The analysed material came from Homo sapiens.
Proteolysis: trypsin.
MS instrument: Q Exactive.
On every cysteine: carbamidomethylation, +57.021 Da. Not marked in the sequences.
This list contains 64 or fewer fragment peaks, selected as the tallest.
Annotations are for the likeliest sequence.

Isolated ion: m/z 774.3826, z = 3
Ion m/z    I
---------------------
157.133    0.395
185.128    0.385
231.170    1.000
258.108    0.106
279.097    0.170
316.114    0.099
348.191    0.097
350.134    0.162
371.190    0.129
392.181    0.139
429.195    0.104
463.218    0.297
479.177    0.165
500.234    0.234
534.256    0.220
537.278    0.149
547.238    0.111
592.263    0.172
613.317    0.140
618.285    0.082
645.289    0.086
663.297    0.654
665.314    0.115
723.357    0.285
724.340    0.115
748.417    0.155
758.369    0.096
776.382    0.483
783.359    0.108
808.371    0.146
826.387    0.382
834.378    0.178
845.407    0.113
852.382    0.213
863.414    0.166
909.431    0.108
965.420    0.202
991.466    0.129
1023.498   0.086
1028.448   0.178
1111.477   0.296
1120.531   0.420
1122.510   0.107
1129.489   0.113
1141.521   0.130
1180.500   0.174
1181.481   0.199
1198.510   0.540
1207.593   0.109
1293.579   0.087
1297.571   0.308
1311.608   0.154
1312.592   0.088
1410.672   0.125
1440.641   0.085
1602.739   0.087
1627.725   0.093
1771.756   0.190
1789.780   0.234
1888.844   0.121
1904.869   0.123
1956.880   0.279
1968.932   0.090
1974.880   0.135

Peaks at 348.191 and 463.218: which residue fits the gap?
The spacing comes out at 115.027. That corresponds to aspartate (D), residue mass 115.027.

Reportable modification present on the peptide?
None to report.

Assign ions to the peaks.
231.170: y2 +VL
185.128: b2 +AL
348.191: b3 +Y
463.218: b4 +D
534.256: b5 +A
663.297: b6 +E
776.382: b7 +L
863.414: b8 +S
991.466: b9 +Q
1122.510: b10 +M
1904.869: b17
645.289: b6-H2O
758.369: b7-H2O
845.407: b8-H2O
1974.880: b18-NH3
157.133: a2
316.114: int. DAE
350.134: int. YDA
392.181: int. LYD
429.195: int. DAEL
479.177: int. YDAE

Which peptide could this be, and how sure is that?
1. ALYDAELSQMQTHISDTSVVL (confidence 0.99)

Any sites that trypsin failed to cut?
Count: 0.